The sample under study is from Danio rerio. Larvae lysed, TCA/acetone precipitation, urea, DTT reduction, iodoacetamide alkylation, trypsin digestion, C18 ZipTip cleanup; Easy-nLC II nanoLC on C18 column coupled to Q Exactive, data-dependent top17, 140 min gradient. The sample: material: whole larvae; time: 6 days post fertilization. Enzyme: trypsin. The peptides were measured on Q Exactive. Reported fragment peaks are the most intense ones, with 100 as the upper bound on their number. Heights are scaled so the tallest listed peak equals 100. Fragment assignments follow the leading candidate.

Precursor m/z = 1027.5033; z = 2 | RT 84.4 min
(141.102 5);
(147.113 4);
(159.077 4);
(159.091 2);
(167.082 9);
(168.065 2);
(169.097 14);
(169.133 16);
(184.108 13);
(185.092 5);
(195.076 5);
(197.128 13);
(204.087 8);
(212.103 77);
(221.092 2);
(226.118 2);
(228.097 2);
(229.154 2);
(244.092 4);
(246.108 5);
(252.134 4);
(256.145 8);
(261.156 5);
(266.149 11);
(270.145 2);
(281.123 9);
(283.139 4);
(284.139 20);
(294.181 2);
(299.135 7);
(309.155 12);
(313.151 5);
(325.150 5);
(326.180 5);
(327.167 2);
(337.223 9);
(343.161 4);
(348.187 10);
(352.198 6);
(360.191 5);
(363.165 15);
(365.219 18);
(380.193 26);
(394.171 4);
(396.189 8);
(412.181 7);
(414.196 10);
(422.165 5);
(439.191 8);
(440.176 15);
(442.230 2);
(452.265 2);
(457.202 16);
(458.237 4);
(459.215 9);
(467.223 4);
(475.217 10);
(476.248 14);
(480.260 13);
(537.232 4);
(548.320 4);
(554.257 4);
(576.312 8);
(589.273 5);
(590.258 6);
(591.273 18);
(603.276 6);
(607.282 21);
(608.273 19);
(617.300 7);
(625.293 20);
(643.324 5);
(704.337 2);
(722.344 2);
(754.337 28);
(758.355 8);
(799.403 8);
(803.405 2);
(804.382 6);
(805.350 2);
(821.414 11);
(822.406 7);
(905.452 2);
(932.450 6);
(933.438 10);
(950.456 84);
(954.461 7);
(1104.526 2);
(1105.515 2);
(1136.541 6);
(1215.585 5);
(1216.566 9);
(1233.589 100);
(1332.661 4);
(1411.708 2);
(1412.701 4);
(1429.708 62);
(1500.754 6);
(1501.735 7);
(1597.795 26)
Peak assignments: [(1233.589, "y10"), (950.456, "y8"), (212.103, "internal-PN"), (1429.708, "y12"), (754.337, "y6"), (1597.795, "y14"), (380.193, "internal-PNPA"), (607.282, "b7-18"), (284.139, "internal-PW"), (625.293, "b7"), (608.273, "b7-17"), (365.219, "internal-PAPV"), (591.273, "y5"), (457.202, "b5"), (169.133, "internal-PV-28"), (440.176, "b5-17"), (169.097, "internal-PA"), (476.248, "y4"), (184.108, "internal-PN-28"), (480.260, "internal-PVPW"), (197.128, "internal-PV"), (309.155, "internal-PNP"), (821.414, "b9"), (266.149, "internal-PAP"), (475.217, "internal-PVYD"), (348.187, "y3"), (933.438, "y8-17"), (167.082, "internal-SP-18"), (1216.566, "y10-17"), (459.215, "y4-17"), (281.123, "internal-SPN-18"), (396.189, "internal-SPNP"), (256.145, "internal-PW-28"), (576.312, "internal-PNPAPV"), (799.403, "y14^2"), (758.355, "internal-PWPVYD"), (439.191, "b5-18"), (617.300, "y10^2"), (299.135, "internal-SPN"), (603.276, "internal-PVYDQ"), (1500.754, "y13"), (1136.541, "y9"), (804.382, "b9-17"), (932.450, "y8-18"), (1215.585, "y10-18"), (261.156, "y2"), (141.102, "internal-PA-28"), (643.324, "internal-PWPVY"), (185.092, "internal-SP"), (360.191, "internal-PVY"), (246.108, "b3"), (325.150, "b4-18"), (554.257, "b6"), (343.161, "b4"), (537.232, "b6-17"), (1332.661, "y11"), (147.113, "y1"), (159.077, "b2"), (458.237, "y4-18"), (283.139, "internal-NPA"), (244.092, "internal-DQ"), (159.091, "Imm-W"), (803.405, "b9-18"), (1411.708, "y12-18"), (294.181, "internal-PVP"), (228.097, "b3-18"), (722.344, "b8"), (704.337, "b8-18")]
Match: TGSPNPAPVPWPVYDQSNK
Conf.: confident
Chemical formula: C93H136N24O29 | Calculated mass: 2052.9905 Da | Matched intensity: 86% | Bonds covered: 16 of 18 | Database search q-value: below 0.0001 | Observed mass: 2052.992 Da | Order not shown by the fragments: T1-G2, P12-V13